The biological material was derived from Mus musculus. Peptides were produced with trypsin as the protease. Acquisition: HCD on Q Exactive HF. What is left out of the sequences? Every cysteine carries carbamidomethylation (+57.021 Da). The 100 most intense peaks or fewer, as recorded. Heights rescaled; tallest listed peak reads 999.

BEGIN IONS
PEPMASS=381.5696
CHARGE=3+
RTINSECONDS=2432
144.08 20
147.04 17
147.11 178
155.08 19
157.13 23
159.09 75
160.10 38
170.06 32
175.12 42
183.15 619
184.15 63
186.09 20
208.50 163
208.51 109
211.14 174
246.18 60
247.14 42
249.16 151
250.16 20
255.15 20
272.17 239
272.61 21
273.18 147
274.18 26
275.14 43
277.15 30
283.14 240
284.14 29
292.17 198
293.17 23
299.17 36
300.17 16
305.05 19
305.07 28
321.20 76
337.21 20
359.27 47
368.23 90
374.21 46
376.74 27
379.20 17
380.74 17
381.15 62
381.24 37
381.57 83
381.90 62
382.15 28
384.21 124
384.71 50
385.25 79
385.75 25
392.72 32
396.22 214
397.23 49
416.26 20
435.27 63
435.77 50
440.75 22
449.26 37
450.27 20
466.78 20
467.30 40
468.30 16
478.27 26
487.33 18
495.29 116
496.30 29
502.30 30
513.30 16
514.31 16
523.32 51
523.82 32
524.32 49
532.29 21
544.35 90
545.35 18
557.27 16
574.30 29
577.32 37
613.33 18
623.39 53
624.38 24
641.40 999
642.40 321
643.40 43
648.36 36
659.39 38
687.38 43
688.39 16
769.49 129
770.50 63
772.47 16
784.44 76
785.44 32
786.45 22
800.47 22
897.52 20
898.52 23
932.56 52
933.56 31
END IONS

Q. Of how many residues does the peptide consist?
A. 10 residues long.

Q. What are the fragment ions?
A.
147.11: y1
155.08: internal PG
183.15: a2
184.15: a2 13C
186.09: internal GQ
211.14: b2
246.18: y2
249.16: internal IY-CO
250.16: internal IY-CO 13C
277.15: internal IY
283.14: internal PGQ
284.14: internal PGQ 13C
292.17: internal YK
293.17: internal YK 13C
299.17: internal GQI
321.20: y6²⁺
359.27: y3
374.21: b3
376.74: y7-NH3²⁺
381.57: p³⁺
381.90: p³⁺ 13C
384.21: b7-NH3²⁺
384.71: b7-NH3²⁺ 13C
385.25: y7²⁺
385.75: y7²⁺ 13C
392.72: b7²⁺
396.22: internal PGQI
397.23: internal PGQI 13C
440.75: b8-NH3²⁺
449.26: b8²⁺
466.78: y8²⁺
487.33: y4
495.29: internal PGQIV
496.30: internal PGQIV 13C
502.30: b4
523.32: y9²⁺
523.82: y9²⁺ 13C
544.35: y5
545.35: y5 13C
624.38: y6-NH3
641.40: y6
642.40: y6 13C
643.40: y6 13C2
769.49: y7
770.50: y7 13C
784.44: b7
785.44: b7 13C
786.45: b7 13C2
897.52: b8
932.56: y8
933.56: y8 13C

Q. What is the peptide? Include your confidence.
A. PIYKPGQIVK
Assignment confidence: very strong, 99%

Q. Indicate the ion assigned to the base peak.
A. m/z 641.40 corresponds to y6, i.e. the last 6 residues (PGQIVK), charge 1+.

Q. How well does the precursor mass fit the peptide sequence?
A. The calculated m/z comes out at 381.5693, for an error of +0.9 ppm.